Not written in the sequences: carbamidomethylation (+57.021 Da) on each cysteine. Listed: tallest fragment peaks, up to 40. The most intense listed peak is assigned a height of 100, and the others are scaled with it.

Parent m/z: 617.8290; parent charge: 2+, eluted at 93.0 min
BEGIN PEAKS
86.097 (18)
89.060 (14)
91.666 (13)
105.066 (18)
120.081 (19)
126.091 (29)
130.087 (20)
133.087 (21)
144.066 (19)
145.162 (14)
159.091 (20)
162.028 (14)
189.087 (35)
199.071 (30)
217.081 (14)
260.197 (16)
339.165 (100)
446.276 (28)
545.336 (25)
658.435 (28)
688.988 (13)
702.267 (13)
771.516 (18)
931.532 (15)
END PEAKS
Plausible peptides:
1) DTSCILVWLK - 99%
Mods: only the fixed ones
Molecular formula: C56H91N13O16S
Calculated monoisotopic mass: 1233.6427 Da
Matched intensity: 48%
Bond coverage: 7 of 9
Source protein: Argininosuccinate synthase (ASS1, P00966)
Protein positions: 16-25
Organism: Homo sapiens
Observed mass: 1233.643 Da
Assignments: a2 189.087 | b2-H2O 199.071 | y3 446.276 | y5 658.435 | y4 545.336 | y1-NH3 130.087 | Imm-W 159.091 | Imm-L/I 86.097 | y6 771.516 | y2 260.197 | y7 931.532 | b2 217.081

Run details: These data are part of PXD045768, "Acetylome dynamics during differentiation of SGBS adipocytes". The specimen is from Homo sapiens. Conditions of this sample: strain: SGBS; material: differentiating adipocytes (cells); treatment: adipogenic differentiation; extract: acetyl-lysine immunoaffinity enriched peptides. The proteins underwent trypsin digestion. The measurements were made on Q Exactive HF.